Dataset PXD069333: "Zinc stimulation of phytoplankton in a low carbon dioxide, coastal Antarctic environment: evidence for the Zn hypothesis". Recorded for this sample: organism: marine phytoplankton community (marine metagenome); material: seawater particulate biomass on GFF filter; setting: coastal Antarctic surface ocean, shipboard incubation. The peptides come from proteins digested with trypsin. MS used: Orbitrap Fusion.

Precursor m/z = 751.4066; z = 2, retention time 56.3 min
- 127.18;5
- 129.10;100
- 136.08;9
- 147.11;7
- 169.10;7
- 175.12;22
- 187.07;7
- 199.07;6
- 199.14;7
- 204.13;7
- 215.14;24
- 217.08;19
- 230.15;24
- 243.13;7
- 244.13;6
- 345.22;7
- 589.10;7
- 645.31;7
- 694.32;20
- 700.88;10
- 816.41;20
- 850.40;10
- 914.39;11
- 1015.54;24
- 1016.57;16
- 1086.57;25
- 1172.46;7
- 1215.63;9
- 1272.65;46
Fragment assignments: 175.12 = y1, 230.15 = b2, 345.22 = y3, 645.31 = b7, 700.88 = y14++, 1015.54 = y10, 1086.57 = y11, 1215.63 = y12, 1272.65 = y13
First choice: TKGEAGTGNIVEAVR [0.85]
Chemical formula: C62H108N20O23; Calculated mass: 1500.7896 Da; Explained intensity: 36%; Measured neutral mass: 1500.799 Da; Residues whose order the peaks leave open: G6-T7, G8-E12, A13-V14